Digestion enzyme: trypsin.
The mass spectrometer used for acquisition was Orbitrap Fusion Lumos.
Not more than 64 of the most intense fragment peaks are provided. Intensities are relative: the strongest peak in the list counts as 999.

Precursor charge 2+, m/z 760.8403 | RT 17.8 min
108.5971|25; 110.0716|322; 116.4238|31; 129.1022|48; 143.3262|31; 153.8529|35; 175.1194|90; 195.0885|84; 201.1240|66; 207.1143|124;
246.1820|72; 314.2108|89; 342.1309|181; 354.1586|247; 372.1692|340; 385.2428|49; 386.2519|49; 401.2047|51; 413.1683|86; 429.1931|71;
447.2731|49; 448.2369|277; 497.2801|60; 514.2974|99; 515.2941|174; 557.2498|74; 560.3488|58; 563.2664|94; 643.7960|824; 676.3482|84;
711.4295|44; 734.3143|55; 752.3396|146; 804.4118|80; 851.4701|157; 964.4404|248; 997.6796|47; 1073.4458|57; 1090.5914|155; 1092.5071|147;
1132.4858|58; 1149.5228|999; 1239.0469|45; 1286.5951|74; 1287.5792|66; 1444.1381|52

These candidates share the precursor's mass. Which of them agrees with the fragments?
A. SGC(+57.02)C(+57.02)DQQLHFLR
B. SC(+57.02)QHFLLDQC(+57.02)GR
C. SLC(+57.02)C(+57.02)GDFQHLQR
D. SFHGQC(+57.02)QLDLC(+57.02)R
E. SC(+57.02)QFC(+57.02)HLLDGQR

SFHGQC(+57.02)QLDLC(+57.02)R, candidate D. Matched b and y fragment ions: 1 for A, 1 for B, 2 for C, 14 for D and 1 for E.

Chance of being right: 0.99
Peak identities: 110.0716 [H immonium] | 175.1194 [y1] | 195.0885 [int. HG] | 207.1143 [a2] | 354.1586 [b3-H2O] | 372.1692 [b3] | 429.1931 [b4] | 448.2369 [y3] | 557.2498 [b5] | 563.2664 [y4] | 643.7960 [y10^2+] | 676.3482 [y5] | 752.3396 [parent-NH3^2+] | 804.4118 [y6] | 964.4404 [y7] | 1073.4458 [b9] | 1092.5071 [y8] | 1132.4858 [y9-NH3] | 1149.5228 [y9] | 1286.5951 [y10]